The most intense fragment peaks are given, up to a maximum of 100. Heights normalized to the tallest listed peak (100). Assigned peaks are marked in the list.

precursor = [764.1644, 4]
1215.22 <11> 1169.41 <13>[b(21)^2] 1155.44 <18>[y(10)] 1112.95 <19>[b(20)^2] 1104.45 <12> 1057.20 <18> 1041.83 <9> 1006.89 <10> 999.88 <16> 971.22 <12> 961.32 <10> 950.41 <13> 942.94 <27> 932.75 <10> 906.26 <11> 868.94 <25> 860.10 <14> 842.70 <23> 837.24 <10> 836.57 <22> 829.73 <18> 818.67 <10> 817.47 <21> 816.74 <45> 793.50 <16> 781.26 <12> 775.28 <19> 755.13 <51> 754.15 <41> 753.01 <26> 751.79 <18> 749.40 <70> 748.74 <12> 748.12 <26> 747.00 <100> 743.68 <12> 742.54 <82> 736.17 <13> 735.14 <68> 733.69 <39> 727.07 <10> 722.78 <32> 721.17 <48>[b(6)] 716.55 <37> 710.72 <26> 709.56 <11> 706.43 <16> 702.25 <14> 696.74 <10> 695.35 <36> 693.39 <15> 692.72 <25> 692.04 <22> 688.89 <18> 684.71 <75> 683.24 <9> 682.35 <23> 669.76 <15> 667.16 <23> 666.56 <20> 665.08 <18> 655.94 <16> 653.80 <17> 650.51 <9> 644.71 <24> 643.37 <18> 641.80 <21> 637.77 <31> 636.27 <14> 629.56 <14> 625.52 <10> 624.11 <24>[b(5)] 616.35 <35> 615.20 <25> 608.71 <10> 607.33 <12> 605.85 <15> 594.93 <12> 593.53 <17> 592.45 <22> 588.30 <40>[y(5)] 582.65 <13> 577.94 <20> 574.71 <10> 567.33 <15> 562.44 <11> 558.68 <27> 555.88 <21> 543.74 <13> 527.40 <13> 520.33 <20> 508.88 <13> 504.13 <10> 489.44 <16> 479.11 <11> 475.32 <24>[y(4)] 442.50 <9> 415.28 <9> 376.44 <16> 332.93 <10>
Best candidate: FM(+15.99)TLDPVSQDALPPKQNPQTLQLISKK 0.50
Precursor neutral mass: 3052.628 Da

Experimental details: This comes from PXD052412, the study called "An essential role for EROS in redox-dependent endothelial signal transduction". The material is from Homo sapiens. Conditions of this sample: strain: HUVEC; material: cells. Protease used: trypsin. Instrument: LTQ Orbitrap Elite, CID. Fragment tolerance: 0.5 m/z.